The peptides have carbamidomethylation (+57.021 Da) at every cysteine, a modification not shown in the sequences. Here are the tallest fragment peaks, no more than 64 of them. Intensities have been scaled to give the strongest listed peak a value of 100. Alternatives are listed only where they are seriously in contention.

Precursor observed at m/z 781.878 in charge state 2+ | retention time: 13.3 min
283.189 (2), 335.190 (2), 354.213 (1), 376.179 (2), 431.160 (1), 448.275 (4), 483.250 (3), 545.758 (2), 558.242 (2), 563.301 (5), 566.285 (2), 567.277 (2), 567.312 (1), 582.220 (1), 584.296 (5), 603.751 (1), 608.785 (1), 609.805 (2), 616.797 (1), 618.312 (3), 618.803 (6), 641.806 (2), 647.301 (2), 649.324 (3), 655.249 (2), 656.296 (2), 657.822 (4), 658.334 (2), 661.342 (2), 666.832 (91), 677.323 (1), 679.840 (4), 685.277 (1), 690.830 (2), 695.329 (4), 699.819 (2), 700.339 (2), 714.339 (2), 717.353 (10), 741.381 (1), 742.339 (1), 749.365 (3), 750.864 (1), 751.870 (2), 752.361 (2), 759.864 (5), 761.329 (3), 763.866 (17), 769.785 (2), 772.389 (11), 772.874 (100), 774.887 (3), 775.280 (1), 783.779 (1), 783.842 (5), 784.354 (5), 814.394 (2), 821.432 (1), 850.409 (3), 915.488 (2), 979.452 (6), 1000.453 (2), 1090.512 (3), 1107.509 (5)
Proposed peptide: ETPKQETADDLTSK (confidence 0.99)
Modified residues: none
Theoretical neutral mass: 1561.7471 Da
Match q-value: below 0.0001
Measured neutral mass: 1561.741 Da
Order not fixed by the main ion series: A8-D9, T12-K14
Matched peaks: 335.19 is y3, 448.28 is y4, 563.30 is y5, 749.37 is y7, 850.41 is y8, 979.45 is y9, 1107.51 is y10, 618.31 is y11++, 666.83 is y12++, 717.35 is y13++, 584.30 is b5, 814.39 is b7, 1000.45 is b9, 558.24 is b10++, 657.82 is y12-H2O++, 566.29 is b5-H2O, 567.28 is b5-NH3, 695.33 is b6-H2O, 656.30 is b12-H2O++, 699.82 is b13-H2O++, 772.87 is precursor-H2O++, 354.21 is int. PKQ, 483.25 is int. PKQE

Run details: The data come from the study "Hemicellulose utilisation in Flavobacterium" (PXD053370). Taxon: Flavobacterium sp. F52. Proteins were cut into peptides with trypsin. Which instrument? Orbitrap Fusion.